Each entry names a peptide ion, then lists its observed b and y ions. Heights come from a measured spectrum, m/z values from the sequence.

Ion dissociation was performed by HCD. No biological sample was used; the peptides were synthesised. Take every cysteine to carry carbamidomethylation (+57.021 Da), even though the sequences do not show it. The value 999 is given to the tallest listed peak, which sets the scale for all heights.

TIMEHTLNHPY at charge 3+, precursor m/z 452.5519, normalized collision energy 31
mz:182.081 relInt:25 assignment:y1
mz:215.139 relInt:126 assignment:b2
mz:279.134 relInt:999 assignment:y2
mz:416.193 relInt:38 assignment:y3
mz:441.217 relInt:239 assignment:y7++
mz:505.738 relInt:52 assignment:y8++
mz:530.236 relInt:48 assignment:y4
mz:571.258 relInt:217 assignment:y9++
mz:612.281 relInt:53 assignment:b5
mz:627.800 relInt:41 assignment:y10++
mz:643.320 relInt:64 assignment:y5
mz:744.367 relInt:153 assignment:y6
mz:881.426 relInt:65 assignment:y7
mz:1010.469 relInt:38 assignment:y8

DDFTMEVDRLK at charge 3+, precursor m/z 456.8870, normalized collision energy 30
mz:147.113 relInt:522 assignment:y1
mz:231.061 relInt:464 assignment:b2
mz:260.197 relInt:241 assignment:y2
mz:315.700 relInt:70 assignment:y5++
mz:380.222 relInt:158 assignment:y6++
mz:416.298 relInt:101 assignment:y3
mz:445.742 relInt:576 assignment:y7++
mz:496.266 relInt:833 assignment:y8++
mz:531.325 relInt:384 assignment:y4
mz:569.800 relInt:571 assignment:y9++
mz:627.313 relInt:74 assignment:y10++
mz:630.393 relInt:713 assignment:y5
mz:759.436 relInt:999 assignment:y6
mz:890.476 relInt:542 assignment:y7
mz:991.524 relInt:68 assignment:y8

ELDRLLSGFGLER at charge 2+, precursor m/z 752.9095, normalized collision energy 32
mz:175.119 relInt:419 assignment:y1
mz:243.134 relInt:45 assignment:b2
mz:304.162 relInt:34 assignment:y2
mz:358.161 relInt:12 assignment:b3
mz:474.267 relInt:49 assignment:y4
mz:514.262 relInt:130 assignment:b4
mz:574.333 relInt:999 assignment:y10++
mz:621.336 relInt:22 assignment:y5
mz:627.346 relInt:20 assignment:b5
mz:631.846 relInt:53 assignment:y11++
mz:678.357 relInt:125 assignment:y6
mz:688.388 relInt:483 assignment:y12++
mz:740.430 relInt:80 assignment:b6
mz:765.389 relInt:373 assignment:y7
mz:827.462 relInt:41 assignment:b7
mz:878.473 relInt:269 assignment:y8
mz:884.484 relInt:60 assignment:b8
mz:991.557 relInt:273 assignment:y9
mz:1031.552 relInt:85 assignment:b9
mz:1088.573 relInt:155 assignment:b10
mz:1201.658 relInt:100 assignment:b11
mz:1330.700 relInt:225 assignment:b12

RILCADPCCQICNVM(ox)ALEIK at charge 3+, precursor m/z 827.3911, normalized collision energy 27
mz:147.113 relInt:147 assignment:y1
mz:260.197 relInt:203 assignment:y2
mz:270.192 relInt:28 assignment:b2
mz:383.277 relInt:110 assignment:b3
mz:389.239 relInt:171 assignment:y3
mz:413.716 relInt:36 assignment:b7++
mz:493.731 relInt:30 assignment:b8++
mz:502.324 relInt:79 assignment:y4
mz:543.307 relInt:70 assignment:b4
mz:547.273 relInt:135 assignment:y9++
mz:573.361 relInt:126 assignment:y5
mz:573.746 relInt:97 assignment:b9++
mz:603.815 relInt:53 assignment:y10++
mz:614.344 relInt:153 assignment:b5
mz:637.776 relInt:232 assignment:b10++
mz:667.844 relInt:25 assignment:y11++
mz:694.318 relInt:257 assignment:b11++
mz:720.396 relInt:216 assignment:y6
mz:729.371 relInt:999 assignment:b6
mz:747.859 relInt:48 assignment:y12++
mz:774.333 relInt:35 assignment:b12++
mz:826.424 relInt:49 assignment:b7
mz:831.354 relInt:29 assignment:b13++
mz:876.401 relInt:197 assignment:y14++
mz:880.889 relInt:150 assignment:b14++
mz:933.507 relInt:229 assignment:y8
mz:933.914 relInt:130 assignment:y15++
mz:954.406 relInt:36 assignment:b15++
mz:986.455 relInt:287 assignment:b8
mz:989.925 relInt:78 assignment:b16++
mz:1093.538 relInt:729 assignment:y9
mz:1110.988 relInt:68 assignment:b18++
mz:1146.485 relInt:94 assignment:b9
mz:1206.622 relInt:229 assignment:y10
mz:1274.544 relInt:215 assignment:b10
mz:1334.681 relInt:89 assignment:y11
mz:1387.628 relInt:139 assignment:b11

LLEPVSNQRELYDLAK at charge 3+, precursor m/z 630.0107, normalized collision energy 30
mz:147.113 relInt:126 assignment:y1
mz:218.150 relInt:63 assignment:y2
mz:227.175 relInt:316 assignment:b2
mz:331.234 relInt:79 assignment:y3
mz:356.218 relInt:25 assignment:b3
mz:609.324 relInt:43 assignment:y5
mz:625.330 relInt:46 assignment:y10++
mz:668.846 relInt:208 assignment:y11++
mz:718.381 relInt:69 assignment:y12++
mz:766.907 relInt:999 assignment:y13++
mz:831.428 relInt:517 assignment:y14++
mz:887.970 relInt:91 assignment:y15++

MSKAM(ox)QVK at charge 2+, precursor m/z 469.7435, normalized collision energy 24
mz:147.113 relInt:893 assignment:y1
mz:219.080 relInt:220 assignment:b2
mz:360.707 relInt:999 assignment:y6++
mz:404.223 relInt:961 assignment:y7++
mz:418.212 relInt:224 assignment:b4
mz:521.275 relInt:267 assignment:y4
mz:592.312 relInt:678 assignment:y5
mz:720.407 relInt:257 assignment:y6
mz:792.374 relInt:234 assignment:b7
mz:807.439 relInt:501 assignment:y7

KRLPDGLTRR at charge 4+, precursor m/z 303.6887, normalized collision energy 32
mz:166.114 relInt:15 assignment:y2++
mz:175.119 relInt:999 assignment:y1
mz:216.638 relInt:31 assignment:y3++
mz:272.156 relInt:24 assignment:y7+++
mz:285.203 relInt:78 assignment:b2
mz:301.690 relInt:404 assignment:y5++
mz:359.204 relInt:127 assignment:y6++
mz:361.884 relInt:67 assignment:y9+++
mz:407.730 relInt:93 assignment:y7++
mz:464.272 relInt:24 assignment:y8++

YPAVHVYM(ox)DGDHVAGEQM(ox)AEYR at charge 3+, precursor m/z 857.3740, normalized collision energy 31
mz:175.119 relInt:70 assignment:y1
mz:261.123 relInt:219 assignment:b2
mz:332.160 relInt:390 assignment:b3
mz:338.182 relInt:89 assignment:y2
mz:431.229 relInt:203 assignment:b4
mz:568.288 relInt:99 assignment:b5
mz:653.796 relInt:97 assignment:y11++
mz:667.356 relInt:106 assignment:b6
mz:701.298 relInt:491 assignment:b12++
mz:739.820 relInt:85 assignment:y13++
mz:952.383 relInt:90 assignment:y16++
mz:999.420 relInt:320 assignment:y8
mz:1001.917 relInt:92 assignment:y17++
mz:1070.447 relInt:999 assignment:y18++
mz:1070.457 relInt:999 assignment:y9
mz:1092.482 relInt:92 assignment:b9
mz:1169.526 relInt:167 assignment:y10
mz:1264.530 relInt:194 assignment:b11